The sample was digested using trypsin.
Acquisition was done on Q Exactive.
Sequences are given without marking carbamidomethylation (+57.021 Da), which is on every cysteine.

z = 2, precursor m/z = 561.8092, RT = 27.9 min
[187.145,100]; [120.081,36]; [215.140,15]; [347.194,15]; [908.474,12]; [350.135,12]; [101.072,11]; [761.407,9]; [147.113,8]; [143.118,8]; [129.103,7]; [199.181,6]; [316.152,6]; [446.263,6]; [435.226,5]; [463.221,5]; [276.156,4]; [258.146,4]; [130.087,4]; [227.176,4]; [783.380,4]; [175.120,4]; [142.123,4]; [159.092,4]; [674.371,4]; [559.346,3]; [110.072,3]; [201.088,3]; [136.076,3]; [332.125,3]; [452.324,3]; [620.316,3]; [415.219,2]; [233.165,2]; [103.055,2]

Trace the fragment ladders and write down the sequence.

Charge 2+ and m/z 561.8092 put the neutral mass of the precursor at 1121.604 Da.

y ladder as read from the C-terminus, with water plus a proton (19.018) as the base:
y1 147.113: +128.095 = K
y2 276.156: +129.043 = E
y3 347.194: +71.038 = A
y4 446.263: +99.069 = V
y5 559.346: +113.083 = L/I
y6 674.371: +115.025 = D
y7 761.407: +87.036 = S
y8 908.474: +147.067 = F
Last y -> MH+ (whole peptide): 214.14 = a gap (could be L/I + T, in either order)

Combined: [gap 214.14]FSDLVAEK. These steps give only the mass of each gap. Read L as L or I.

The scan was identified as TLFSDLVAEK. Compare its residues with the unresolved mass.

The gap of 214.14 is TL, calculated 214.132.
The peptide's calculated mass is 1121.597 Da.

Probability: 99%
Peak labels: {"y1": 147.113, "y2": 276.156, "y3": 347.194, "y4": 446.263, "y5": 559.346, "y6": 674.371, "y7": 761.407, "y8": 908.474, "b2": 215.140, "y1-H2O": 129.103, "y1-NH3": 130.087, "y2-H2O": 258.146, "a2": 187.145, "internal AE": 201.088, "internal SDL": 316.152, "internal FSD-H2O": 332.125, "internal FSD": 350.135, "internal SDLV": 415.219, "internal LFSD": 463.221, "immonium F": 120.081}